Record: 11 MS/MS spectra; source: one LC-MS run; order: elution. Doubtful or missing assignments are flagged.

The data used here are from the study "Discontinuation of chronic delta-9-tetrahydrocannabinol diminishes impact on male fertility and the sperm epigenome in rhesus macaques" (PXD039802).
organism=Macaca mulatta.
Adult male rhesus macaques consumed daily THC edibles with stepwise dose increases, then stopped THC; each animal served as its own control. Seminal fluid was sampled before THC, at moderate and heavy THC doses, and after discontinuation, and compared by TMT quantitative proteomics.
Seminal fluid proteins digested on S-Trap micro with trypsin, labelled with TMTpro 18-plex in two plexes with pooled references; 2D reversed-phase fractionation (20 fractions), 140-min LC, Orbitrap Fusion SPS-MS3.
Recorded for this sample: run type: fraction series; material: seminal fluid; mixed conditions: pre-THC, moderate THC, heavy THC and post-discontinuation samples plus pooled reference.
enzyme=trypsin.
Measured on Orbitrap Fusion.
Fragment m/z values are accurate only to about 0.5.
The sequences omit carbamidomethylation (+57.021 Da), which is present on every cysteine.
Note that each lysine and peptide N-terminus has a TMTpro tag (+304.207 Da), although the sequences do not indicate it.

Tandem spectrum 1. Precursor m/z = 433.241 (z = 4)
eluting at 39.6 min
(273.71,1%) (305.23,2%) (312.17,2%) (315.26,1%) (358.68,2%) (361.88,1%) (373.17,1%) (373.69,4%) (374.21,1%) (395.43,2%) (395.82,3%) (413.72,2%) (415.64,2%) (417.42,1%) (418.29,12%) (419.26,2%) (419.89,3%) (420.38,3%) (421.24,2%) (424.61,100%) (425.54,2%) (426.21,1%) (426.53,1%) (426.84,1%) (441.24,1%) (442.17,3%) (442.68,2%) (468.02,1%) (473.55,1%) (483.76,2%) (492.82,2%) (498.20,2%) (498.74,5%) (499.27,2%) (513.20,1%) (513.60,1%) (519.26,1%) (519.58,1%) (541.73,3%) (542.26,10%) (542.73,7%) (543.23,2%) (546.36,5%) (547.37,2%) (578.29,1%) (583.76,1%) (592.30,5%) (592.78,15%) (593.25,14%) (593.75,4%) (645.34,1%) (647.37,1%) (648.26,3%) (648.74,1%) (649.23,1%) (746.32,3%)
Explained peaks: none
Matches: none found
Neutral mass: 1728.935 Da

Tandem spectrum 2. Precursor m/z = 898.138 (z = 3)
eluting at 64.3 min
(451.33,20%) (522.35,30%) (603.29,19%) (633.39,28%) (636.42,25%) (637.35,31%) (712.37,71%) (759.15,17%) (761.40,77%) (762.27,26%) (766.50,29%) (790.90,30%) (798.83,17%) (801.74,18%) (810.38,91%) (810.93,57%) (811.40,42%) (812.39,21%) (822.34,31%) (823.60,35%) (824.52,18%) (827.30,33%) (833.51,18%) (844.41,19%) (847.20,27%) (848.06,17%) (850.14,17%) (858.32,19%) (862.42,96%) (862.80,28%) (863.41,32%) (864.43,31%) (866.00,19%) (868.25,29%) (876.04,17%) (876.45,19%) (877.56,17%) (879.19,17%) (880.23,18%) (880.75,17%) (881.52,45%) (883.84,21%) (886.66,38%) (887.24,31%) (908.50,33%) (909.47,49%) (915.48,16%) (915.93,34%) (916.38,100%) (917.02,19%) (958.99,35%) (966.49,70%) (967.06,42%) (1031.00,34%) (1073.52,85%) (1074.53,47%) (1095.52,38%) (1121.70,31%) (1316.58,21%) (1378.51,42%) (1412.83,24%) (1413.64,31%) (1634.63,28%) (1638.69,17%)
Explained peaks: none
Matches: unassigned
Neutral mass: 2691.392 Da

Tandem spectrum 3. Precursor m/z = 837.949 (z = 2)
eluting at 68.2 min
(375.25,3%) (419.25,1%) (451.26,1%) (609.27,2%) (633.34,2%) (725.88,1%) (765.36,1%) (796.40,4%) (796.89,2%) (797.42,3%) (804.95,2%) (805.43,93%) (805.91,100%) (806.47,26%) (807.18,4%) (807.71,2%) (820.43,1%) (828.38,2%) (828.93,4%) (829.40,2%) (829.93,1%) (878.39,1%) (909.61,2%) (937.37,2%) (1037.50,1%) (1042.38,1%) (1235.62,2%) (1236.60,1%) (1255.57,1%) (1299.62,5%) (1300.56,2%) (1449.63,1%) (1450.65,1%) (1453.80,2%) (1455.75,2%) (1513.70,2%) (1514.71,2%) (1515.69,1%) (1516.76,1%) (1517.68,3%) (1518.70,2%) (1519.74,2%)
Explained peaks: none
Matches: none found
Neutral mass: 1673.883 Da

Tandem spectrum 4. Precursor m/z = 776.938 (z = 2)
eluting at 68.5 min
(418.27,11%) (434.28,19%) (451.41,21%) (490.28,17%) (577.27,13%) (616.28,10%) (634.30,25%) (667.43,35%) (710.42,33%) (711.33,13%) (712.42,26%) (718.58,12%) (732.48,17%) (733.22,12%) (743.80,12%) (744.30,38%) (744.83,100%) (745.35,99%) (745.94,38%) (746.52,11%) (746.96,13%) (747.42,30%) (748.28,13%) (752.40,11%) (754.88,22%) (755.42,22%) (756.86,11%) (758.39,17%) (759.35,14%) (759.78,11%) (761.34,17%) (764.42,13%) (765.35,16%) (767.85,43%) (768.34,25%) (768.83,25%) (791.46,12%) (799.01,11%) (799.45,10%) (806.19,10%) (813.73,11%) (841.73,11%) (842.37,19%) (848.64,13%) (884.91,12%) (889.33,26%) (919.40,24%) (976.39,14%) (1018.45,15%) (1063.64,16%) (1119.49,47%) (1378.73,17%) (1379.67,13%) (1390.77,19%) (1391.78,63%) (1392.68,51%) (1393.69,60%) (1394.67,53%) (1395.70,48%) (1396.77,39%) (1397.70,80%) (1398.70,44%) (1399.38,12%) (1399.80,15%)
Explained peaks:
b1 418.27
y4 490.28
y5 577.27
b3-H2O 616.28
b3 634.30
prec-H2O^2 767.85
b5 889.33
y8 919.40
b6 976.39
b7 1063.64
b10 1378.73
b10 13C 1379.67
Matches:
  LESRVSSDLSR - 30%
Neutral mass: 1551.861 Da

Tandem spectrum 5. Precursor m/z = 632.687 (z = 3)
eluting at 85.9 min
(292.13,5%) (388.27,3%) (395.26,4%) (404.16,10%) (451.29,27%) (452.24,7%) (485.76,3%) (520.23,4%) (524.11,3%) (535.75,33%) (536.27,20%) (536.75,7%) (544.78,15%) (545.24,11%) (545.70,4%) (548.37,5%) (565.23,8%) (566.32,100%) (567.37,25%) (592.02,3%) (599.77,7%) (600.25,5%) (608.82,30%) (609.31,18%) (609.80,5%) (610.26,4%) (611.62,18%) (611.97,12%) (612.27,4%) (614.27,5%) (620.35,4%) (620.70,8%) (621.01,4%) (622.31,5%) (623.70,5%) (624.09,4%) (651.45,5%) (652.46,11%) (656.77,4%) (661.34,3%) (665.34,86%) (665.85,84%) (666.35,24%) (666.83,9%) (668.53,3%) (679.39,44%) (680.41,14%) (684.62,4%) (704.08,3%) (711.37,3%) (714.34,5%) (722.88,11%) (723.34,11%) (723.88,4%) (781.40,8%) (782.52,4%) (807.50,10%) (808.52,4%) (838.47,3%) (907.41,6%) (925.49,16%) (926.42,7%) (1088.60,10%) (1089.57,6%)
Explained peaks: none
Matches: none found
Neutral mass: 1895.039 Da

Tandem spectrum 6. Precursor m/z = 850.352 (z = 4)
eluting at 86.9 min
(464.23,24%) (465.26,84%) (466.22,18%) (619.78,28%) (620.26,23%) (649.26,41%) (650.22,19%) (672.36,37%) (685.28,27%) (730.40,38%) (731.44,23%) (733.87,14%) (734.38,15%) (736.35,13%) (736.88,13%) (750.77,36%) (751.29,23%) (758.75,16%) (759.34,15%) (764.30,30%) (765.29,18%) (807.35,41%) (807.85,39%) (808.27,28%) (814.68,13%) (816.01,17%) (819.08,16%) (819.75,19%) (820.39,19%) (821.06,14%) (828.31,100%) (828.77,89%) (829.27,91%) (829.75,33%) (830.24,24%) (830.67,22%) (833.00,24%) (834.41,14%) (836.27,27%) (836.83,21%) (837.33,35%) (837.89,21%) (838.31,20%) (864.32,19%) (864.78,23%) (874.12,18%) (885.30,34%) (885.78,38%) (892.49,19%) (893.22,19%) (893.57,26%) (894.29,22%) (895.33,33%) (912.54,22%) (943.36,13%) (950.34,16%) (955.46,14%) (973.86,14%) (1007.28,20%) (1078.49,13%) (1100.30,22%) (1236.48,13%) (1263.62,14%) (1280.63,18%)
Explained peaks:
y3 464.23
b1 465.26
b1 13C 466.22
y5 649.26
y5 13C 650.22
b4 730.40
b4 13C 731.44
y6 764.30
y6 13C 765.29
y13^2 836.27
b12^2 864.32
y14^2 or b5 893.57
y7-NH3 894.29
b6 or y15^2 950.34
b7 1078.49
b16^2 1100.30
Matches:
  CPPAYGQCMMLNPPNYCEM[Oxidation]DGQCER - 75%
  CPPAYGQCMM[Oxidation]LNPPNYCEMDGQCER - 10%
The fragments leave the site open.
Neutral mass: 3397.379 Da

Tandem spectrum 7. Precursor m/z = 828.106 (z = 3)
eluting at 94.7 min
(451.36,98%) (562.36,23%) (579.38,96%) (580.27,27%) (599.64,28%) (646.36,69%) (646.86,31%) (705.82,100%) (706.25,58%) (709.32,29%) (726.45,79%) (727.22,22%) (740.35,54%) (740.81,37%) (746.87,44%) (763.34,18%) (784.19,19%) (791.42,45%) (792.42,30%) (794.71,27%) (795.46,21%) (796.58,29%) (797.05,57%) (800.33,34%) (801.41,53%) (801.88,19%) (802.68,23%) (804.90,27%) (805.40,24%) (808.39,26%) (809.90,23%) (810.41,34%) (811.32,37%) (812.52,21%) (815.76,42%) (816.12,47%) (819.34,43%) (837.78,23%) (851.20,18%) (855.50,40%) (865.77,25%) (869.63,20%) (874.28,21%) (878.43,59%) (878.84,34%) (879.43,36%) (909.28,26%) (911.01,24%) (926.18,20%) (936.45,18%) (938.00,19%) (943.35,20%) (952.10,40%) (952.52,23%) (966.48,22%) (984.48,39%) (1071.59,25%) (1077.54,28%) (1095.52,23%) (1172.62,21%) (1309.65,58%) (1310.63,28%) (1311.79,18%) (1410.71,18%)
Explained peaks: none
Matches: unassigned
Neutral mass: 2481.296 Da

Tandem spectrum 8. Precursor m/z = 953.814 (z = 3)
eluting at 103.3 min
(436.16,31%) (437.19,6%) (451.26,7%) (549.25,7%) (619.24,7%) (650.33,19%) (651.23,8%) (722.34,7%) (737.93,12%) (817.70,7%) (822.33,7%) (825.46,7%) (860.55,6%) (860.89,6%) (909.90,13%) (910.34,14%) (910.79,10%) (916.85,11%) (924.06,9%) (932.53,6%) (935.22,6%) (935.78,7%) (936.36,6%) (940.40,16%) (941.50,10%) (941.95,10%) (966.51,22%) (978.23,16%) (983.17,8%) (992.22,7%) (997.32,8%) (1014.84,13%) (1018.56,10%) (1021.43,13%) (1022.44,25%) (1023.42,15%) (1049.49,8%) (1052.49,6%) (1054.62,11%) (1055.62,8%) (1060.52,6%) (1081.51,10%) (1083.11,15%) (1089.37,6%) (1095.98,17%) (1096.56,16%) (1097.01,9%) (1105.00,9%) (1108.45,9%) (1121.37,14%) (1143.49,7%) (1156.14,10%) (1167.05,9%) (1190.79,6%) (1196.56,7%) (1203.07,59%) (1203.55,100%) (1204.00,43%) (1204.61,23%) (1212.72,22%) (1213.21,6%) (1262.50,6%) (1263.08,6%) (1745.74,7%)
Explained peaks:
y3 436.16
y3 13C 437.19
y4 549.25
y5 650.33
y5 13C 651.23
b14-H2O^2 860.55
b15-H2O^2 909.90
b6 1021.43
y9 1022.44
y9 13C 1023.42
b19-H2O^2 1095.98
b19^2 1105.00
b7 1108.45
y10 1121.37
b21-H2O^2 1203.55
b22^2 1263.08
Matches:
  DIQMTQSPSSLSASVGDTVTITCR at M+1 - 90%
Mods: only the fixed ones
Calculated mass: 2857.4122 Da
Share of listed intensity explained: 35%
Neutral mass: 2858.420 Da (M+1 peak)
Residues the ladder does not order: D1-Q6, P8-S14, G16-V19, C23-R24

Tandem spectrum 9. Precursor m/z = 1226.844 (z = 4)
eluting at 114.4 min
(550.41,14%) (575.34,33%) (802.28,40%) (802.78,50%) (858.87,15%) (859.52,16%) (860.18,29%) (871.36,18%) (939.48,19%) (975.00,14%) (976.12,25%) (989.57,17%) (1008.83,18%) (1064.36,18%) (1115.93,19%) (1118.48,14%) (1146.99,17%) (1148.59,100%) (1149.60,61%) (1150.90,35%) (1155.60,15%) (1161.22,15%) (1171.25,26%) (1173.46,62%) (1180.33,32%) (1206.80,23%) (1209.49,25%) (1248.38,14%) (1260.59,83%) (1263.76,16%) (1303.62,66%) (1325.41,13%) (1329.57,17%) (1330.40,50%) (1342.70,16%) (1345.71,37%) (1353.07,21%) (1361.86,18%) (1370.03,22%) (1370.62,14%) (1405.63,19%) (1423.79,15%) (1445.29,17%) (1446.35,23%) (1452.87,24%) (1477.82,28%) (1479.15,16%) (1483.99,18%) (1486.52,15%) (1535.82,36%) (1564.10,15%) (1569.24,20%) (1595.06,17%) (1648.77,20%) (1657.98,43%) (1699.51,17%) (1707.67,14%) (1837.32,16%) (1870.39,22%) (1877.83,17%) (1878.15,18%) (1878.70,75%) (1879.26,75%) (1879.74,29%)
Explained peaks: none
Matches: no peptide assigned
Neutral mass: 4903.347 Da

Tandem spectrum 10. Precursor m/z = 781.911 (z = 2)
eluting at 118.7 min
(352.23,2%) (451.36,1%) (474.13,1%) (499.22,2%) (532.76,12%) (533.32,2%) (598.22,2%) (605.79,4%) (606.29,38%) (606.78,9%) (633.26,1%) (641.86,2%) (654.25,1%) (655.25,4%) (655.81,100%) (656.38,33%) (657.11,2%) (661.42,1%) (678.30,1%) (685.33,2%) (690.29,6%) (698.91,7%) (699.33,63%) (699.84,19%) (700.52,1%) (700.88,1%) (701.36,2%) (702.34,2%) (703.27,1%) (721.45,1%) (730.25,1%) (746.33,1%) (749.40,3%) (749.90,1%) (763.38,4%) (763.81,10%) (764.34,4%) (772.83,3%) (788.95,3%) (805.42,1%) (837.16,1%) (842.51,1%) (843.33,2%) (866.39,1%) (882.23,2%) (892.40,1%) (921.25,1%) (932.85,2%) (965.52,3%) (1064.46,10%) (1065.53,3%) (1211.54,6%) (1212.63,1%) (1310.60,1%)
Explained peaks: none
Matches: unknown
Neutral mass: 1561.807 Da

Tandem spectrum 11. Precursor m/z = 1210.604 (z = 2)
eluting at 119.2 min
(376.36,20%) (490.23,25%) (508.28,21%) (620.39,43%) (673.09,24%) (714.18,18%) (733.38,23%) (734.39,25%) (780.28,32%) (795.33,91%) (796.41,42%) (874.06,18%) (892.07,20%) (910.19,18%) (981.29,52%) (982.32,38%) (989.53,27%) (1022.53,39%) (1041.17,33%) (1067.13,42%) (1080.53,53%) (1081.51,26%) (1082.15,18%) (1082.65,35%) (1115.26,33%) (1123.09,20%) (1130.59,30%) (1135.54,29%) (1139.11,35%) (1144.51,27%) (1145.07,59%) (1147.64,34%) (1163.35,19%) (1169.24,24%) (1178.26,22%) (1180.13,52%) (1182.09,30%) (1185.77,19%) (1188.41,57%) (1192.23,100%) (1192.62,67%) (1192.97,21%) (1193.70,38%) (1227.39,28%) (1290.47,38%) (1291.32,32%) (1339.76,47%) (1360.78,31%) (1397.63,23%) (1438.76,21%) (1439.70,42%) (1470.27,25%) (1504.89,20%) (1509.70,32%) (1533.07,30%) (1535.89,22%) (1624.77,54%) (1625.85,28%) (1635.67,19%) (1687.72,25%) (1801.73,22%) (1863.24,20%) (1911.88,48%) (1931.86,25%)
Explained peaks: none
Matches: none found
Neutral mass: 2419.193 Da